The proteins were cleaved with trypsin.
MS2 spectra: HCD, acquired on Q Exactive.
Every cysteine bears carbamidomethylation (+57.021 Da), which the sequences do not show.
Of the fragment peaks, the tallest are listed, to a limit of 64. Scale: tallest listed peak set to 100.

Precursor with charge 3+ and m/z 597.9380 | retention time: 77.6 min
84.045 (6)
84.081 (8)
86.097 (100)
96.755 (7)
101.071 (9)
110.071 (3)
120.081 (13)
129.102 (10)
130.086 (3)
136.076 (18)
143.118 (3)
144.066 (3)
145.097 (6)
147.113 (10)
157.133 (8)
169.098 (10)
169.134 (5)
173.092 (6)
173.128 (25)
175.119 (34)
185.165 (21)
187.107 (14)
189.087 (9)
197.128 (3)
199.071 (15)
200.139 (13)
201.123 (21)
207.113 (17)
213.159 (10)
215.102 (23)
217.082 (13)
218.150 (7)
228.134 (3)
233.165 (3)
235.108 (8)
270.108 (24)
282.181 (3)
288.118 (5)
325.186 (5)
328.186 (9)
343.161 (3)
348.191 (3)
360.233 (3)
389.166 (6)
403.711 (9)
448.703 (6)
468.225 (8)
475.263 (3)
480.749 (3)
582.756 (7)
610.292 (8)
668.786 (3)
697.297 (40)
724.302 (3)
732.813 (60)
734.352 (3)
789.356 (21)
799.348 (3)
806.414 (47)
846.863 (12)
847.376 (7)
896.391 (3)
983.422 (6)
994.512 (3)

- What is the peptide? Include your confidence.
  1. VDIAGGDNDRNNFNDR - very high

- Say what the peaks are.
  86.097,imm(L/I)
120.081,imm(F)
175.119,y1
187.107,a2
215.102,b2
328.186,b3
468.225,y7++
582.756,y9++
668.786,y11++
697.297,y12++
724.302,y13-NH3++
732.813,y13++
789.356,y14++
846.863,y15++

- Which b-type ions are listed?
  b2 and b3.